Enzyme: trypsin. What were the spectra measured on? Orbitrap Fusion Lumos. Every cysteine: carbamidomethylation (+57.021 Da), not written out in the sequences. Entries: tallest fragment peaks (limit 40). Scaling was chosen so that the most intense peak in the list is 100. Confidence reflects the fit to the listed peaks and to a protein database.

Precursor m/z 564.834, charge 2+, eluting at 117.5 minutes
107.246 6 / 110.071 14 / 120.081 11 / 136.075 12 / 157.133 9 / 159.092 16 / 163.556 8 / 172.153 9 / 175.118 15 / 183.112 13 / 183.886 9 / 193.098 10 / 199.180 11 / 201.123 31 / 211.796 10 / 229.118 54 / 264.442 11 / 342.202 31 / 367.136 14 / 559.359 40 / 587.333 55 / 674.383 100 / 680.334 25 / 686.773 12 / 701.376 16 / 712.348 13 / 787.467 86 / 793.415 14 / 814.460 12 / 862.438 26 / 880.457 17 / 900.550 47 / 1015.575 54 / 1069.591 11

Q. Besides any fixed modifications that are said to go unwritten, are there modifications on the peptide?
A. No, nothing to report.

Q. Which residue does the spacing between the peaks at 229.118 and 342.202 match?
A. They sit 113.084 apart, and that matches leucine or isoleucine (L/I) (residue mass 113.084).

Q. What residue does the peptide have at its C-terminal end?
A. R, that is, arginine.

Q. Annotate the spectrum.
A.
mz,ion
175.12,y1
559.36,y5
674.38,y6
787.47,y7
900.55,y8
1015.58,y9
229.12,b2
342.20,b3
201.12,a2

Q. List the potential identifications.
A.
  IDILDSALLR, confident, 99%

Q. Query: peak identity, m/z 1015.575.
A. Ion y9 is the peak at m/z 1015.575: the last 9 residues (DILDSALLR), charge 1+.

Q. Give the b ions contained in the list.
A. b2 and b3.

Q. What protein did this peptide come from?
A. 26S proteasome regulatory subunit 8 (PSMC5, P62195), residues 298 to 307.

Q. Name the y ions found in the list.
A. y1, y5, y6, y7, y8 and y9.